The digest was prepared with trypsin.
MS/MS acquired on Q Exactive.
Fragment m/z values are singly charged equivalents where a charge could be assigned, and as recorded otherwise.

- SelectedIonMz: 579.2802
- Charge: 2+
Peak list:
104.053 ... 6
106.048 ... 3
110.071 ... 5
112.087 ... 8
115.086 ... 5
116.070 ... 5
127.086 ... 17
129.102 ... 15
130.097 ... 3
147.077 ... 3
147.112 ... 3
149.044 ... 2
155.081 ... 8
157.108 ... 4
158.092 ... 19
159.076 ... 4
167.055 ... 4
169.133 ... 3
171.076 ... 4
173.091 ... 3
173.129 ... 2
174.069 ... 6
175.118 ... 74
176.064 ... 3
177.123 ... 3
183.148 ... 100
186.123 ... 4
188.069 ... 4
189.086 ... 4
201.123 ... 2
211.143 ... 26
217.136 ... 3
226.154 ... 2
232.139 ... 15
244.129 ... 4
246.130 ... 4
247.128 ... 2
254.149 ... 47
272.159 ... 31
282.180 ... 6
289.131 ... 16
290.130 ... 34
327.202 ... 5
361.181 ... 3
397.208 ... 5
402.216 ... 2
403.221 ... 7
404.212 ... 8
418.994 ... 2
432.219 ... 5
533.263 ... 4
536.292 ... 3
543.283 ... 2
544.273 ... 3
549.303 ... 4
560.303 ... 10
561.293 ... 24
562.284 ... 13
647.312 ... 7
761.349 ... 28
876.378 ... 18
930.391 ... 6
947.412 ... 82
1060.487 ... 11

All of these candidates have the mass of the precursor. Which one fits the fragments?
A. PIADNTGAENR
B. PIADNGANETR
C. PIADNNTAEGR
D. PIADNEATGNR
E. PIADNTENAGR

Candidate C: PIADNNTAEGR. Matched fragment ions of the b and y series: 9 for A, 9 for B, 13 for C, 9 for D and 10 for E.

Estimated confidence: 99%
Peaks accounted for: R-NH3 immonium = 112.09, TA-H2O internal = 155.08, y1-H2O+ = 157.11, y1-NH3+ = 158.09, TA internal = 173.09, y1+ = 175.12, a2+ = 183.15, b2+ = 211.14, y2+ = 232.14, b3+ = 282.18, y3+ = 361.18, b4+ = 397.21, y4+ = 432.22, y5+ = 533.26, y6+ = 647.31, y7+ = 761.35, y8+ = 876.38, y9-NH3+ = 930.39, y9+ = 947.41, y10+ = 1060.49